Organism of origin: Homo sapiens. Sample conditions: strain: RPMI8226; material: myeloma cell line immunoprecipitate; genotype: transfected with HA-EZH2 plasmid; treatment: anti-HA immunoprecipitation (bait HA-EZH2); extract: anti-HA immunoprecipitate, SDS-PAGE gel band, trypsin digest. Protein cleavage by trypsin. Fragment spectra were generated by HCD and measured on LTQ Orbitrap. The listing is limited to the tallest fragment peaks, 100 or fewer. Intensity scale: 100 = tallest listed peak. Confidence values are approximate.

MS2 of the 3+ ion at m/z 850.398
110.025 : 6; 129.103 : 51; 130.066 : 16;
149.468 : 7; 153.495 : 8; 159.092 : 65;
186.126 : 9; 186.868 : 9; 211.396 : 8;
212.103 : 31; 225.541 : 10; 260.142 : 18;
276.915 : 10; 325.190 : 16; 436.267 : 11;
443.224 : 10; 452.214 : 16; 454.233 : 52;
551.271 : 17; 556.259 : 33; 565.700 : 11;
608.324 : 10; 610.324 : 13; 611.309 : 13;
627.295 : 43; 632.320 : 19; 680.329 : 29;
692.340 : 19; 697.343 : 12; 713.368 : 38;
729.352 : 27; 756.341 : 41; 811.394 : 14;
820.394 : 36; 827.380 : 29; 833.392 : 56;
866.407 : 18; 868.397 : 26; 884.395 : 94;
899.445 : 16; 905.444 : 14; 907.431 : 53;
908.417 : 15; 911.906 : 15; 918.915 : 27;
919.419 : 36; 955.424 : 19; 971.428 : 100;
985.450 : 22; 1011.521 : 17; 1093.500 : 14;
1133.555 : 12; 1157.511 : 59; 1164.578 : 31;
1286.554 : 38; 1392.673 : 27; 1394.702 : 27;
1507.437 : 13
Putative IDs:
* MKPNIEPPE(me)NVEWSGAEASM(ox)FR (85%)
Modified residues: methylation on E9 and oxidation on M20
Calculated mass: 2548.1726 Da
Share of listed intensity explained: 67%
Marked peaks: 159.09 is immonium W, 212.10 is int. PN, 260.14 is b2, 325.19 is int. PNI, 452.21 is int. PPE(me)N, 454.23 is b8(2+), 556.26 is y4, 627.30 is y5, 632.32 is b11(2+), 680.33 is int. PPE(me)NVE, 692.34 is y6-CH4SO, 713.37 is b6, 756.34 is y6, 820.39 is y8-CH4SO, 827.38 is y7, 833.39 is b14(2+), 884.40 is y8, 907.43 is y9-CH4SO, 918.92 is y16(2+), 919.42 is y16(2+) 13C, 971.43 is y9, 1157.51 is y10, 1164.58 is b10, 1286.55 is y11, 1392.67 is b12